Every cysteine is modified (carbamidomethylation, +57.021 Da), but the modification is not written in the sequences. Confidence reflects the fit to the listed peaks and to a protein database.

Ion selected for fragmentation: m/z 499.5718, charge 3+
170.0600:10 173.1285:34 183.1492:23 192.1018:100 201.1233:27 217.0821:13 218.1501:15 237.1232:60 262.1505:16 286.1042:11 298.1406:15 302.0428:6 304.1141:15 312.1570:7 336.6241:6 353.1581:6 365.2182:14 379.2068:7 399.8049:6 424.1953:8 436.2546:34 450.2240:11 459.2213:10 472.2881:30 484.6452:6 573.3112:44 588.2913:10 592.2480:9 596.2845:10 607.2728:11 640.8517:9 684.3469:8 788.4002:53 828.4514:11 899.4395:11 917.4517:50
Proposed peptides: {"YTDSLESQHAFAK": "99%"}
Molecular formula: C66H97N17O23; Share of listed intensity explained: 55%; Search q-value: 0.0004; Protein: Fibrinogen beta chain (LOC106578170, A0A1S3NAJ7); Protein positions: 168-180; Organism: Salmo salar; Precursor neutral mass: 1495.694 Da; Termini: one end was not made by the enzyme; Order not shown by the fragments: Y1-L5, S7-Q8, A12-K13
Peak annotations: {"a2": 237.12, "y7": 788.40, "y8": 917.45, "y5": 573.31, "y4": 436.25, "y2-NH3": 201.12, "y2": 218.15, "internal TDS": 304.11, "y3": 365.22, "internal TD": 217.08, "internal TDS-H2O": 286.10, "y8-H2O": 899.44, "y8-H2O 2+": 450.22, "y8 2+": 459.22, "y6-NH3": 684.35, "internal SQHA": 424.20, "internal SQH": 353.16}

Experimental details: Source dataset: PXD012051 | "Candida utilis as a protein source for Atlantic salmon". Source organism: Salmo salar. The sample: material: blood plasma. The proteins had been digested by trypsin. Mass spectrometer: Q Exactive.